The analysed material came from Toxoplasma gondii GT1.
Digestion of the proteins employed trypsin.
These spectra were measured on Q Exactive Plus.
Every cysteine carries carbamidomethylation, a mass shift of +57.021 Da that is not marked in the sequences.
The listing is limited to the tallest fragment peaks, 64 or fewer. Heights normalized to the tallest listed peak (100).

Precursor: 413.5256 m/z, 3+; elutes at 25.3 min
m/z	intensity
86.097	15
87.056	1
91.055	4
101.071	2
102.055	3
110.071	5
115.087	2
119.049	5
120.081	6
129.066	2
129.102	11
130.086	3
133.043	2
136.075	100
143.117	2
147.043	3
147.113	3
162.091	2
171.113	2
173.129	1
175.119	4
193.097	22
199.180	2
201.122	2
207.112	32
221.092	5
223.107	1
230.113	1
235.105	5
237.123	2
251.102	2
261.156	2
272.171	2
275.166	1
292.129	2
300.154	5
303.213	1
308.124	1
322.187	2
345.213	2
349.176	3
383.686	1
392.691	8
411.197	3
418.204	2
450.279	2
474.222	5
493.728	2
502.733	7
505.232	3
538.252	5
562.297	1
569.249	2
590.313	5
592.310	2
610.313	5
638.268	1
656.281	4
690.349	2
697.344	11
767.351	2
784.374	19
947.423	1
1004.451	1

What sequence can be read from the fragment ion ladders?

The 3+ precursor at m/z 413.5256 corresponds to a neutral mass of 1237.555 Da.

y series (read from the C-terminus; start 19.018, water plus a proton):
y1 147.113: +128.095 = K
y2 303.213: +156.100 = R
y3 450.279: +147.066 = F
y4 610.313: +160.034 = C(+57.02)
y5 697.344: +87.031 = S
y6 784.374: +87.030 = S
y8 1004.451: +220.077 = possibly G + Y
What is left from the last y ion to MH+: 234.11 = possibly A + Y, or F + S, or H + P

b ladder as read from the N-terminus, with a proton (1.007) as the base:
b2 235.105: +234.098 = possibly A + Y, or F + S, or H + P
b3 292.129: +57.024 = G

Given the precursor mass, the b ion at 292.129 and the y ion at 784.374 break bonds that are 163.07 apart: Y

What the steps support is [234.098 Da]GYSSCFRK; they leave the rest open.

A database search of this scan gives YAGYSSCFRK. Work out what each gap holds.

The gap of 234.098 is YA, calculated 234.100.
Peptide mass: 1237.555 Da (calculated).

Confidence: 0.99
Fragment annotation: 147.113 (y1), 303.213 (y2), 450.279 (y3), 610.313 (y4), 697.344 (y5), 349.176 (y5(2+)), 784.374 (y6), 392.691 (y6(2+)), 474.222 (y7(2+)), 1004.451 (y8), 502.733 (y8(2+)), 538.252 (y9(2+)), 235.105 (b2), 292.129 (b3), 129.102 (y1-H2O), 130.086 (y1-NH3), 767.351 (y6-NH3), 383.686 (y6-H2O(2+)), 493.728 (y8-H2O(2+)), 207.112 (a2), 101.071 (int. AG-CO), 129.066 (int. AG), 193.097 (int. GY-CO), 221.092 (int. GY), 223.107 (int. YS-CO), 251.102 (int. YS), 308.124 (int. GYS), 120.081 (Imm-F), 133.043 (Imm-C(cam)), 136.075 (Imm-Y)